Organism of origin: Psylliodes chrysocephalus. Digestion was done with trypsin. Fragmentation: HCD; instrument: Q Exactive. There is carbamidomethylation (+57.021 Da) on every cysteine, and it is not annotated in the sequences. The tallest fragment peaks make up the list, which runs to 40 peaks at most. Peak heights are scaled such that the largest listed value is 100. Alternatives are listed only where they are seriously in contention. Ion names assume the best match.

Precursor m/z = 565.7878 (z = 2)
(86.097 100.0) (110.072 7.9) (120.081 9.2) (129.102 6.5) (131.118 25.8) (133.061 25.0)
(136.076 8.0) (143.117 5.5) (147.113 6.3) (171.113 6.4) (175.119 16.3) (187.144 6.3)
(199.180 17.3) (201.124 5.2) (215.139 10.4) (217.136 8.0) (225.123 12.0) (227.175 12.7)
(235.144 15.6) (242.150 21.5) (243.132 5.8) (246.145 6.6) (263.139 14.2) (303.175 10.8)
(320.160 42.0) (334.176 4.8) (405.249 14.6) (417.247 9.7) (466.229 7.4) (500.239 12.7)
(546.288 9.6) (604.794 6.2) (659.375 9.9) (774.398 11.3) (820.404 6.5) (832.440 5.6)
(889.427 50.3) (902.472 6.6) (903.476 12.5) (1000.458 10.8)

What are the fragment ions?
86.097 = Imm-L/I, 889.427 = y7, 242.150 = b2, 175.119 = y1, 500.239 = y8-H2O++, 225.123 = b2-NH3, 774.398 = y6, 1000.458 = y8-NH3, 215.139 = internal-LE-CO, 659.375 = y5, 417.247 = y3, 546.288 = y4, 243.132 = internal-LE

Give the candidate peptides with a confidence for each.
LQDDLEIER
Estimated probability: 0.99
Other contenders: none

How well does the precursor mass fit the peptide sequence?
Computed m/z 565.7880, giving -0.4 ppm error.

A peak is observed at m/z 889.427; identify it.
The signal at m/z 889.427 corresponds to y7, namely the last 7 residues (DDLEIER), charge 1+.